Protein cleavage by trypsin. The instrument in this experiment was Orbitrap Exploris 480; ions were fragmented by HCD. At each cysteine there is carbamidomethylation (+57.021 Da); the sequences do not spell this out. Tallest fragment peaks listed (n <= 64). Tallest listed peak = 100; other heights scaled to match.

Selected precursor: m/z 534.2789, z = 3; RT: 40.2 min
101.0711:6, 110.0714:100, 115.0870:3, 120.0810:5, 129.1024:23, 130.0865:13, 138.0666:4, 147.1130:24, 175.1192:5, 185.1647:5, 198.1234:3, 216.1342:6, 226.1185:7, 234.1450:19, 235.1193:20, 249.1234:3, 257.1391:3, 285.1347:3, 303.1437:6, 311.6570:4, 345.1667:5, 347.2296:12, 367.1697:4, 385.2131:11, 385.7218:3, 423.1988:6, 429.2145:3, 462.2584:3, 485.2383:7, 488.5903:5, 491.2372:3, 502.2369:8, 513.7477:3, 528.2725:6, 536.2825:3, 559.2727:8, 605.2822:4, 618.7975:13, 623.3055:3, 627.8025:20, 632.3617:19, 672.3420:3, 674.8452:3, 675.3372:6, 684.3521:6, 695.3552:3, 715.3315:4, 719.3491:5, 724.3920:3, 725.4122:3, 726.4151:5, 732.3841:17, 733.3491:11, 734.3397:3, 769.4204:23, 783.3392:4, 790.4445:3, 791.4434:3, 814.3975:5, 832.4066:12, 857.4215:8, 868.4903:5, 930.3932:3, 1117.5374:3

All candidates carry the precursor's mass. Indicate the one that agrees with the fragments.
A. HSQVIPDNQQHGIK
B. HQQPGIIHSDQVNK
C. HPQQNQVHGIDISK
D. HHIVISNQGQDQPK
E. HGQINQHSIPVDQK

HPQQNQVHGIDISK, labeled C. The number of matched b and y ions is 2 for A, 3 for B, 19 for C, 4 for D and 3 for E.

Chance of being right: 0.99
Identified fragments: imm(Q) = 101.0711; imm(H) = 110.0714; y(1)-H2O = 129.1024; y(1)-NH3 = 130.0865; y(1) = 147.1130; internal PQ-CO = 198.1234; y(2)-H2O = 216.1342; internal PQ = 226.1185; y(2) = 234.1450; b(2) = 235.1193; b(5)++ = 303.1437; b(3)-H2O = 345.1667; y(3) = 347.2296; b(6)++ = 367.1697; y(7)++ = 385.2131; internal HGID = 423.1988; y(4) = 462.2584; b(8)++ = 485.2383; y(13)+++ = 488.5903; b(4) = 491.2372; b(9)++ = 513.7477; precursor-H2O+++ = 528.2725; b(5) = 605.2822; b(11)-H2O++ = 618.7975; b(11)++ = 627.8025; y(6) = 632.3617; b(12)-H2O++ = 675.3372; b(12)++ = 684.3521; b(6)-H2O = 715.3315; b(13)-NH3++ = 719.3491; y(13)++ = 732.3841; y(7) = 769.4204; b(7)-H2O = 814.3975; b(7) = 832.4066; y(8) = 868.4903